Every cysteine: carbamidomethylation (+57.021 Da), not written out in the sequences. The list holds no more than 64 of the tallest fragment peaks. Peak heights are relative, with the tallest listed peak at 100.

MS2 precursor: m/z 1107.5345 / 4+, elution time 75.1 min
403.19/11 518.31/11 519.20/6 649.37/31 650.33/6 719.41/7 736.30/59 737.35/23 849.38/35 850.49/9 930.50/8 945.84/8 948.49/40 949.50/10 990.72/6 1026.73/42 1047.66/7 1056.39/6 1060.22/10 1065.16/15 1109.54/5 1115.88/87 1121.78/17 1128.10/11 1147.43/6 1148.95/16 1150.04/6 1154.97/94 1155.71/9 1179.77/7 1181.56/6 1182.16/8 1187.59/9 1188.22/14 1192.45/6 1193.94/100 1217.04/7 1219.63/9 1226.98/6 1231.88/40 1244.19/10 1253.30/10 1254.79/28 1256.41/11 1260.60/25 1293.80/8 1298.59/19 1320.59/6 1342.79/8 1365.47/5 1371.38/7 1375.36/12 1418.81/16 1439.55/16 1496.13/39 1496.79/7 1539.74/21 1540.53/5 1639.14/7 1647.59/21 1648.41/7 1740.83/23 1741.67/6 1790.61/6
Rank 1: ADSLTDEINFLRALYEAELSQMQTHISDTSVVLSMDNNR, 55%; else ADTLTDEINFLRALYDAELSQMQTHISDTSVVLSMDNNR, 25%
Peak identities for the first candidate: 403.19 = y3; 518.31 = y4; 649.37 = y5; 650.33 = y5 isotope; 736.30 = y6; 737.35 = y6 isotope; 849.38 = y7; 850.49 = y7 isotope; 930.50 = y8-H2O; 948.49 = y8; 949.50 = y8 isotope; 1026.73 = b18++ or b27+++; 1047.66 = y9; 1065.16 = b28+++; 1179.77 = y21-H2O++; 1181.56 = b21-H2O++; 1193.94 = b32+++; 1219.63 = b11; 1244.19 = y22-H2O++; 1253.30 = y22++; 1256.41 = b22++; 1260.60 = b34+++; 1320.59 = b23++; 1418.81 = a13 or b38+++; 1439.55 = b25++; 1496.13 = b26++; 1539.74 = b27++; 1647.59 = b29++; 1740.83 = b31++

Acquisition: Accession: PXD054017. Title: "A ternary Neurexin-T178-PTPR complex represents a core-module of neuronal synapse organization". Organisms in this study: Mus musculus and Rattus norvegicus. Sample conditions: material: brain membrane fraction; genotype: HA-NLGN1 knock-in; treatment: affinity purification with anti-HA-NLGN1; method: Orbitrap Elite, CID top10. Protease: trypsin. Fragments were measured at unit resolution, so match them within 0.5 m/z.